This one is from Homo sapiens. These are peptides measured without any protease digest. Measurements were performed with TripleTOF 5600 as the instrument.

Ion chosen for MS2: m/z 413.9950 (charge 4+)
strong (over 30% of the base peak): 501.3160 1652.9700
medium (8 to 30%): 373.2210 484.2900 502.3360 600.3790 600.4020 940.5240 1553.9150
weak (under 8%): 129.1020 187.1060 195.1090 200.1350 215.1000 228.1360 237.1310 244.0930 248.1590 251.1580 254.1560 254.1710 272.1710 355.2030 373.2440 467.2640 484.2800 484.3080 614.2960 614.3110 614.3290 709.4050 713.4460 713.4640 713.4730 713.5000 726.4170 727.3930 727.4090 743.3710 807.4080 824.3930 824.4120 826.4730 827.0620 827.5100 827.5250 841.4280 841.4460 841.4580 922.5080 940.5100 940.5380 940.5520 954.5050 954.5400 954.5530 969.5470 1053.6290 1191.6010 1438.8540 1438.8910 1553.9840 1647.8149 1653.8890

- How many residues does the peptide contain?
  The peptide has 14 residues.

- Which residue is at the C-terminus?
  Lysine (K).

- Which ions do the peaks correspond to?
  p = 1652.9700; y4 = 501.3160; y13 = 1553.9150; y5 = 600.3790; y4-NH3 = 484.2900; y12 = 1438.8910; b2 = 215.1000; y1-H2O = 129.1020; b9 = 1053.6290; y6 = 713.4640; b8 = 940.5100; int. KLEL = 484.3080; y7 = 827.5100; b7 = 826.4730; a2 = 187.1060; b8-H2O = 922.5080; int. PRT = 355.2030; y4 2+ = 251.1580; y2 = 248.1590

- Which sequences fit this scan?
  VDQKLELNIVPRTK
Conf.: 0.99

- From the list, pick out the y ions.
  y2, y4, y5, y6, y7, y12 and y13.

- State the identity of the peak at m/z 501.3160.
  You are looking at y4 at m/z 501.3160, which corresponds to the last 4 residues (PRTK), charge 1+.